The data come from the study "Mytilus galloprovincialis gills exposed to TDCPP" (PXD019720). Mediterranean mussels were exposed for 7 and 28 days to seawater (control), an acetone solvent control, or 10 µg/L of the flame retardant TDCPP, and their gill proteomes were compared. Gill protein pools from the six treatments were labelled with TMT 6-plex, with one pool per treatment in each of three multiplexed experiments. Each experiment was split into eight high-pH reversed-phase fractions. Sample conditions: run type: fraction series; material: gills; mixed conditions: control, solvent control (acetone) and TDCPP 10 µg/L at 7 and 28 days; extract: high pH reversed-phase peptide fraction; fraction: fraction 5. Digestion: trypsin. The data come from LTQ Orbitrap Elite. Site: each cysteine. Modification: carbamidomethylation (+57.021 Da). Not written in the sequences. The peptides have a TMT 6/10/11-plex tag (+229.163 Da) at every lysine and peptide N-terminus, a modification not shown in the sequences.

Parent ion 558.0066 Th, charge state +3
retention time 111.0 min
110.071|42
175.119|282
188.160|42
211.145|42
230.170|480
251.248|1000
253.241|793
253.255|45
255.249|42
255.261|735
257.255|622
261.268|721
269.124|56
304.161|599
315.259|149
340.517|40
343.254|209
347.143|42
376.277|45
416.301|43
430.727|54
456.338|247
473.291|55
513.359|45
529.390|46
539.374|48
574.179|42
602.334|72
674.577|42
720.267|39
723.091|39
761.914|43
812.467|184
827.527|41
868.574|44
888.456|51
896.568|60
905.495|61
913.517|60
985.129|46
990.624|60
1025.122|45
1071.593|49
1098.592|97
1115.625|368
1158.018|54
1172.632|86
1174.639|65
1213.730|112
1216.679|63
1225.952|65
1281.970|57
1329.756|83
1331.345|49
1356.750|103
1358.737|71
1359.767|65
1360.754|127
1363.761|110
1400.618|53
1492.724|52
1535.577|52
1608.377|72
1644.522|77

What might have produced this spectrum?
LLTPLEKDER [almost certain]

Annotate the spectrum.
175.119 -> y1; 304.161 -> y2; 905.495 -> y5; 1115.625 -> y7; 1216.679 -> y8; 1329.756 -> y9; 343.254 -> b1; 456.338 -> b2; 896.568 -> b6; 888.456 -> y5-NH3; 1098.592 -> y7-NH3; 539.374 -> b3-H2O; 315.259 -> a1; 529.390 -> a3; 868.574 -> a6; 602.334 -> internal EKD; 812.467 -> internal PLEKD; 230.170 -> intact tag

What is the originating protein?
Dynein regulatry complex protein 1 (MGAL_10B004609, A0A8B6DGU4), residues 515 to 524.

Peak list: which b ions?
b1, b2 and b6.

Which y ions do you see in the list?
y1, y2, y5, y7, y8 and y9.

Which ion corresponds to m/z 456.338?
Peak at m/z 456.338, assigned b2: the first 2 residues (LL), charge 1+.